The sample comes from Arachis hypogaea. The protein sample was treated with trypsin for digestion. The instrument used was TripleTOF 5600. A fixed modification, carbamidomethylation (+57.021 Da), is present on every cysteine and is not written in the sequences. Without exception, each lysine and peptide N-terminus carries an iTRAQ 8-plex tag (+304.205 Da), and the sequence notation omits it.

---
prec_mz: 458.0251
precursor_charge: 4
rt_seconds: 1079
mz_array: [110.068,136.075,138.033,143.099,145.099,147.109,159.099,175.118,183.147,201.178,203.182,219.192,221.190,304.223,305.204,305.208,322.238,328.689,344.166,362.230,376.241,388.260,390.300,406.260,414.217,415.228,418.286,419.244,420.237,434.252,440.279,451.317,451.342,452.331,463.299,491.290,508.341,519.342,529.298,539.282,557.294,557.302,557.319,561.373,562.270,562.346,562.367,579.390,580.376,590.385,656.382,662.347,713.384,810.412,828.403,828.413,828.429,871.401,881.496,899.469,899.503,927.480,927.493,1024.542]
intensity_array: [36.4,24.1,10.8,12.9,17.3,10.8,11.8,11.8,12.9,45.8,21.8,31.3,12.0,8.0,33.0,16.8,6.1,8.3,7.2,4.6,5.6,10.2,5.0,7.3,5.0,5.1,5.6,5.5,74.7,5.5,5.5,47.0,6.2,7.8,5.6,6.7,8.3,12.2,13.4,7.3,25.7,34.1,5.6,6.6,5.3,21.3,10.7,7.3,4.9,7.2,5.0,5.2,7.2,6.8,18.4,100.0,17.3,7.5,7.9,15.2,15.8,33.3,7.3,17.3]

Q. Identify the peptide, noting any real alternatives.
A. DHVGDVPLLQK (0.99)

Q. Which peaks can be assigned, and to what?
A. 828.413: b5; 420.237: b1; 451.317: y1; 557.302: b2; 927.480: b6; 562.346: y2-NH3; 1024.542: b7; 529.298: a2; 328.689: b3^2; 539.282: b2-H2O; 713.384: b4; 810.412: b5-H2O

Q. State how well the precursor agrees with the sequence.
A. Theory gives m/z 458.0240; the error is then +2.4 ppm.